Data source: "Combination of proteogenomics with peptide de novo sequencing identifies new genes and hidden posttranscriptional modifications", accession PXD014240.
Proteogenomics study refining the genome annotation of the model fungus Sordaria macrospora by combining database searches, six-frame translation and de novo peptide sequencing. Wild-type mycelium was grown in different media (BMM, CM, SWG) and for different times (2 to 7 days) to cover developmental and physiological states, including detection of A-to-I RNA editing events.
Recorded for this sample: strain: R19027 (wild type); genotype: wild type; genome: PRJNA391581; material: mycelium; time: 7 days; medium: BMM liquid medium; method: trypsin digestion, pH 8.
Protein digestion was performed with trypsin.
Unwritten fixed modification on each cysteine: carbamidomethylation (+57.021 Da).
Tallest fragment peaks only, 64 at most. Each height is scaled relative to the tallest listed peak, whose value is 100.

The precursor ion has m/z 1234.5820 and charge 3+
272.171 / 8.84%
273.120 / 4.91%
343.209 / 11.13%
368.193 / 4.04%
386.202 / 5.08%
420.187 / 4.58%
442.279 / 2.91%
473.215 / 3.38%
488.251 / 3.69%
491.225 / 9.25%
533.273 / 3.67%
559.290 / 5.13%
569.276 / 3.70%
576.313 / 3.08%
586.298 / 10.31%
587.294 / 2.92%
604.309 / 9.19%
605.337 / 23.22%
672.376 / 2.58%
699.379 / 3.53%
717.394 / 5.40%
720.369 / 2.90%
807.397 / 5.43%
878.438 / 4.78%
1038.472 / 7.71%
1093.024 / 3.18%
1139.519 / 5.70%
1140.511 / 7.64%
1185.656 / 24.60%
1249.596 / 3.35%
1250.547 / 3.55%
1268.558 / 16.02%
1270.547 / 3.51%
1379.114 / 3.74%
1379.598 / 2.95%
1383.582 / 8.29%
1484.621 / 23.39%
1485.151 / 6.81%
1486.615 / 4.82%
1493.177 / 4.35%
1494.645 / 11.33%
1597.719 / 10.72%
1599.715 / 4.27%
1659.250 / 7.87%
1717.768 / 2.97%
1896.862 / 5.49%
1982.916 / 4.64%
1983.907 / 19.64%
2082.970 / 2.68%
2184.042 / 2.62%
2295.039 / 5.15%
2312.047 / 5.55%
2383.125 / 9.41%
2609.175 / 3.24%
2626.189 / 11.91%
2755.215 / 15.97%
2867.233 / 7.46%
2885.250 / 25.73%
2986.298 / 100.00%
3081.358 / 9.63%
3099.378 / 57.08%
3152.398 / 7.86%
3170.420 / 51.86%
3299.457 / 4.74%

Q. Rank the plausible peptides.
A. IGSQFAITEEENAQTVSGNKLTDETCASDYVAPR, 0.99

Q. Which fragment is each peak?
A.
| m/z | ion |
|---|---|
| 272.171 | y2 |
| 273.120 | int GSQ |
| 343.209 | y3 |
| 368.193 | b4-H2O |
| 386.202 | b4 |
| 420.187 | int GSQF |
| 442.279 | y4 |
| 533.273 | b5 |
| 576.313 | a6 |
| 586.298 | b6-H2O |
| 604.309 | b6 |
| 605.337 | y5 |
| 699.379 | b7-H2O |
| 717.394 | b7 |
| 720.369 | y6 |
| 807.397 | y7 |
| 878.438 | y8 |
| 1038.472 | y9 |
| 1139.519 | y10 |
| 1250.547 | y11-H2O |
| 1268.558 | y11 |
| 1383.582 | y12 |
| 1484.621 | y13 |
| 1493.177 | y27²⁺ |
| 1597.719 | y14 |
| 1896.862 | y17 |
| 1983.907 | y18 |
| 2082.970 | y19 |
| 2184.042 | y20 |
| 2295.039 | y21-NH3 |
| 2312.047 | y21 |
| 2383.125 | y22 |
| 2609.175 | y24-NH3 |
| 2626.189 | y24 |
| 2755.215 | y25 |
| 2867.233 | y26-NH3 |
| 3081.358 | y28-NH3 |
| 3152.398 | y29-NH3 |
| 3299.457 | y30-NH3 |

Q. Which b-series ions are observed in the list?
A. b4, b5, b6 and b7.

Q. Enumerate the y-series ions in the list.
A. y2, y3, y4, y5, y6, y7, y8, y9, y10, y11, y12, y13, y14, y17, y18, y19, y20, y21, y22, y24, y25 and y27.

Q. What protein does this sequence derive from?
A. Pyrroloquinoline quinone-dependent pyranose dehydrogenase beta-propeller domain-containing protein (SMACR_09305, A0A8S8ZWW0), residues 295 to 328.